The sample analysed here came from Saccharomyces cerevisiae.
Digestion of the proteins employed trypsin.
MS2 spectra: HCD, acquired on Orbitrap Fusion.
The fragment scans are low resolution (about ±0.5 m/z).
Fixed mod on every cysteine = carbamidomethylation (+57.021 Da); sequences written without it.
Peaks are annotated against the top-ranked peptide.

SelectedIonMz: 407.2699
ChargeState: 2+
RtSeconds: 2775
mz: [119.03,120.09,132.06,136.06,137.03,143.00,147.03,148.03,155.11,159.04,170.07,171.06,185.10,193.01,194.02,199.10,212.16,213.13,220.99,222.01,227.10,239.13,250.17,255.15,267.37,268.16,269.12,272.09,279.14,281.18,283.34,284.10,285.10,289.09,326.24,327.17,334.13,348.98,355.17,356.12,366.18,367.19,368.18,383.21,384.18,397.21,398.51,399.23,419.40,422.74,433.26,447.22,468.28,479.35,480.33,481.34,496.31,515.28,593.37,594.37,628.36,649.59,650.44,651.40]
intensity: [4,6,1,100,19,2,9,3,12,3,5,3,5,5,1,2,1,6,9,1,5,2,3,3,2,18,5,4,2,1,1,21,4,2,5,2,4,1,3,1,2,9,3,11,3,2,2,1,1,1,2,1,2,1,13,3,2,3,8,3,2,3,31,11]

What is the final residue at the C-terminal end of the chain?
K = lysine.

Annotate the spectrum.
155.11 y1, 268.16 y2, 367.19 y3, 480.33 y4, 593.37 y5, 650.44 y6, 220.99 b2, 334.13 b3, 250.17 y2-18, 193.01 a2, 368.18 y3+i, 481.34 y4+i, 594.37 y5+i, 651.40 y6+i

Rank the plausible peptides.
#1 YGILVLK[Label:13C(6)15N(2)], probable, 95%

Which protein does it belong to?
T-complex protein 1 subunit theta (CCT8, P47079), residues 316 to 322; the same sequence is also encoded elsewhere (other genes: 1).

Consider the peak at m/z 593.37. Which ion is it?
What appears at m/z 593.37 is y5, namely the last 5 residues (ILVLK), charge 1+.

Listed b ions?
b2 and b3.